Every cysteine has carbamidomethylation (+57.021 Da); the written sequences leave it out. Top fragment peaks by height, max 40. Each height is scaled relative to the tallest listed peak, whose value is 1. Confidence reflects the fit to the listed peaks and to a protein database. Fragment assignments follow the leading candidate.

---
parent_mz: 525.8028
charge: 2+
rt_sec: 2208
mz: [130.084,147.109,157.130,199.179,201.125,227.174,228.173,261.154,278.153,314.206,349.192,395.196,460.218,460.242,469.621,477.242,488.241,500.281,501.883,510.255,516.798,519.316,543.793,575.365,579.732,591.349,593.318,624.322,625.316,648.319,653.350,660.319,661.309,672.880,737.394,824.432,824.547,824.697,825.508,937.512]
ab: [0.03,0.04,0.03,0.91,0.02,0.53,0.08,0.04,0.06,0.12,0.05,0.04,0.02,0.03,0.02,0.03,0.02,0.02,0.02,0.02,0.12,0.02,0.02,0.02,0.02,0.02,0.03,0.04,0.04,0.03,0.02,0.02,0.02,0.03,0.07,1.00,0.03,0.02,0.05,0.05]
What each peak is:
y2	278.153
y3	349.192
y4	477.242
y5	624.322
y6	737.394
y7	824.432
y8	937.512
b2	227.174
b3	314.206
y1-NH3	130.084
y4-NH3	460.218
a2	199.179
p-H2O(2+)	516.798
Proposed peptides:
1) LISLFQAMK | very strong, 99%
Modifications: none
Error: -3.1 ppm
Source protein: Plectin (PLEC, Q15149)
Location: 4159-4167
Taxon: Homo sapiens
Stretches of unproven order: M8-K9

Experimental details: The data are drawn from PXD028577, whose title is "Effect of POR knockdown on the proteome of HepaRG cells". The sample was taken from Homo sapiens. Proteins were digested with trypsin. For these measurements the instrument was 6550 iFunnel Q-TOF LC/MS.